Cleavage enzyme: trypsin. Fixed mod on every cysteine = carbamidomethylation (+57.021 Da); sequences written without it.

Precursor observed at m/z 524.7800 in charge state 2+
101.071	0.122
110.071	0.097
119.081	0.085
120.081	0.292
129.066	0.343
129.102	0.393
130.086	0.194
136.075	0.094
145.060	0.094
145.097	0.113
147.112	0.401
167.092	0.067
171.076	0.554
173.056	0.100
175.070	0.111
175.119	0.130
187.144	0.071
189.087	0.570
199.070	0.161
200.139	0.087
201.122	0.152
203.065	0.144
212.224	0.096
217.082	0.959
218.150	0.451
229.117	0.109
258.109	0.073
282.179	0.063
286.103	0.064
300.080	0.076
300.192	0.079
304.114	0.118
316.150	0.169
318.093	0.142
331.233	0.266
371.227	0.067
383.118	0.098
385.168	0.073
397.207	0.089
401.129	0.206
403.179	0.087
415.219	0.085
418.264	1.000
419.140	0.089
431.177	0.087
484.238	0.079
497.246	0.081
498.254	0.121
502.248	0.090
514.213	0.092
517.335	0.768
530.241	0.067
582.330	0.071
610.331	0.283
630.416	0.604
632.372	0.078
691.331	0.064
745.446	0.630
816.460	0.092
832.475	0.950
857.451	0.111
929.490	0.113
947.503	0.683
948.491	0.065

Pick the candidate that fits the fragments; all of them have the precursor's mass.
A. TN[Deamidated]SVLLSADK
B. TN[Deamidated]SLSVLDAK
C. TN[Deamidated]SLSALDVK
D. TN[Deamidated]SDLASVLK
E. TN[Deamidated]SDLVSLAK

It's E: TN[Deamidated]SDLVSLAK. The b and y ion matches total 7 for A, 8 for B, 7 for C, 9 for D and 12 for E.

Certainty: 0.99
Peaks accounted for:
mz,ion
418.264,y4
217.082,b2
832.475,y8
517.335,y5
947.503,y9
745.446,y7
630.416,y6
189.087,a2
218.150,y2
147.112,y1
129.102,y1-H2O
331.233,y3
401.129,b4-H2O
130.086,y1-NH3
316.150,internal SDL
199.070,b2-H2O
201.122,y2-NH3
203.065,internal N[Deamidated]S
318.093,internal N[Deamidated]SD
304.114,b3
929.490,y9-H2O
175.070,internal N[Deamidated]S-CO
229.117,internal DL
514.213,b5-H2O
419.140,b4
431.177,internal N[Deamidated]SDL
200.139,y2-H2O
415.219,internal SDLV
300.192,internal LVS
300.080,internal N[Deamidated]SD-H2O
371.227,internal VSLA
286.103,b3-H2O
282.179,internal LVS-H2O